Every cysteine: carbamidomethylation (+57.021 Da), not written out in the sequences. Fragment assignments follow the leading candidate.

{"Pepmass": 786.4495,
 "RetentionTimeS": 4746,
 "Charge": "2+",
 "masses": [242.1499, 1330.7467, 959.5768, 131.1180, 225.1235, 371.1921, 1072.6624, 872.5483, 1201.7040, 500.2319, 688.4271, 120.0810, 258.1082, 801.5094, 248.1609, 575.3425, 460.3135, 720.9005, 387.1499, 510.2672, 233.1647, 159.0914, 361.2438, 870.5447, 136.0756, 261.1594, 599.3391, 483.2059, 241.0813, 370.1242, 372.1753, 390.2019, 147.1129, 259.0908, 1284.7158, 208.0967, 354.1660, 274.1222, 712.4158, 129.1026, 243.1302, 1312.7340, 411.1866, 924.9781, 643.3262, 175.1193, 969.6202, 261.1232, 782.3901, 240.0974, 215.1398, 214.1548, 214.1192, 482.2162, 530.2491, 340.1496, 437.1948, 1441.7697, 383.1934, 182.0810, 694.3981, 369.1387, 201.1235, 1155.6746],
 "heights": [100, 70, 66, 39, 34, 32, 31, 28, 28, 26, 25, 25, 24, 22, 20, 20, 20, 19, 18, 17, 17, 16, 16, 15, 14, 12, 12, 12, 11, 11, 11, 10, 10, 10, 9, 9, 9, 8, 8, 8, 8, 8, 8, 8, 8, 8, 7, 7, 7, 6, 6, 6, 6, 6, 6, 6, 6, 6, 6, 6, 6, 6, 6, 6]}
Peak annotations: y1+ 147.1129; y2+ 248.1609; y3+ 361.2438; y4+ 460.3135; y5+ 575.3425; y6+ 688.4271; y7+ 801.5094; y8+ 872.5483; y9+ 959.5768; y10+ 1072.6624; y11+ 1201.7040; y12+ 1330.7467; b2+ 242.1499; b3+ 371.1921; b4+ 500.2319; y1-H2O+ 129.1026; y12-H2O+ 1312.7340; y13-NH3+ 1441.7697; y13-H2O++ 720.9005; b2-NH3+ 225.1235; b3-NH3+ 354.1660; b4-NH3+ 483.2059; a2+ 214.1548; int LS 201.1235; int IT 215.1398; int QE-H2O 240.0974; int EE-H2O 241.0813; int QE 258.1082; int EE 259.0908; int QEE-H2O 369.1387; int EEL 372.1753; int QEE 387.1499
First choice: IQEELSAIIDVITK (prob. 0.99)
Calculated mass: 1570.8818 Da
Precursor error: +1.7 ppm
Matched intensity: 68%
From protein: N-acetylneuraminate lyase (PSYICH_LOCUS182, A0A9P0CFJ9)
Species: Psylliodes chrysocephalus
Neutral mass: 1570.884 Da

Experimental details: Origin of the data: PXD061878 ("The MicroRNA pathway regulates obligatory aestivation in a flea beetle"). The sample comes from Psylliodes chrysocephalus. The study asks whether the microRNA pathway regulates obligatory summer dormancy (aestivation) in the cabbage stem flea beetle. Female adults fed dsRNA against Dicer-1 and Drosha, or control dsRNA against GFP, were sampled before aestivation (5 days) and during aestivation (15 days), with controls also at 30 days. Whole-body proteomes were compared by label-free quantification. Recorded for this sample: material: whole body, adult females (pool of 4). Protein cleavage by trypsin. Measured on Q Exactive (HCD).